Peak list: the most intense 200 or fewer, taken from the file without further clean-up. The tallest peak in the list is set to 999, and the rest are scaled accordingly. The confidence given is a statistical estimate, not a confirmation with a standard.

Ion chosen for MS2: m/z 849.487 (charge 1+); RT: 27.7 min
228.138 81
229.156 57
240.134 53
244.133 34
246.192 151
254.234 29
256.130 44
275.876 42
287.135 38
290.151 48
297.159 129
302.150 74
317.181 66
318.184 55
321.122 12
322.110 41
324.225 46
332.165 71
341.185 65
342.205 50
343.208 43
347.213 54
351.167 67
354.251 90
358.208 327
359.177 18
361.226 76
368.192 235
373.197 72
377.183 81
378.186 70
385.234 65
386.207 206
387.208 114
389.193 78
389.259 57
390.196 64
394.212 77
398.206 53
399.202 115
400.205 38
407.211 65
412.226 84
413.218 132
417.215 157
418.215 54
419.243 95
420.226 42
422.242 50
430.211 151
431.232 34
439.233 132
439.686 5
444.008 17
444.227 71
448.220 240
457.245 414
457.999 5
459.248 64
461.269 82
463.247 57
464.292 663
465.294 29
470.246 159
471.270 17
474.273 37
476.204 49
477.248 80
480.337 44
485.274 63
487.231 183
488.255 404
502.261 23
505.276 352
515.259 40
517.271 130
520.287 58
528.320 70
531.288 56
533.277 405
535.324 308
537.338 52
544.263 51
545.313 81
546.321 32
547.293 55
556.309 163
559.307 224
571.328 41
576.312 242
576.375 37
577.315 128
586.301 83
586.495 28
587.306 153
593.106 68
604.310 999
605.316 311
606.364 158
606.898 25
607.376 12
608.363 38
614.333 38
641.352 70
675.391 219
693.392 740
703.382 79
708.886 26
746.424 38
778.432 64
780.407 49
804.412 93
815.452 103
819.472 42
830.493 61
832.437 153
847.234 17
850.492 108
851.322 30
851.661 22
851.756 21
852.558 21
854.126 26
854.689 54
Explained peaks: y4 = 464.29, y5 = 535.32, y6 = 606.36, y7 = 693.39, b3 = 244.13, b5 = 386.21, b6 = 533.28, b7 = 604.31, b8 = 703.38, y7-18 = 675.39, b4-18 = 297.16, b5-18 = 368.19, b6-18 = 515.26, b7-18 = 586.30, a5 = 358.21, a6 = 505.28, a7 = 576.31, AAF internal = 290.15, FAV internal = 318.18, SAAF internal = 377.18, b5 13C = 387.21, y4 13C = 465.29, a7 13C = 577.32, b7 13C = 605.32, y6 13C = 607.38
First choice: GVSAAFAVK
Confidence: secure, 99%
Other contenders: none in contention
Modified residues: none; Elemental formula: C39H64N10O11; Monoisotopic mass: 848.4756 Da; Intensity explained: 45%; From protein: eIF5-mimic protein 2 (BZW1, Q7L1Q6); Position in protein: 180-188; Taxon: Homo sapiens; Precursor neutral mass: 848.480 Da; Residues the ladder does not order: G1-V2

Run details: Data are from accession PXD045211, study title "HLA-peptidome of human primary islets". The biological material was derived from Homo sapiens. The sample: material: pancreatic islets; clinical group: non-diabetic donor; treatment: none (untreated); extract: HLA class I-bound peptides (W6/32 immunoprecipitation). Digestion protocol: none (no protease). Instrument for these spectra: timsTOF SCP.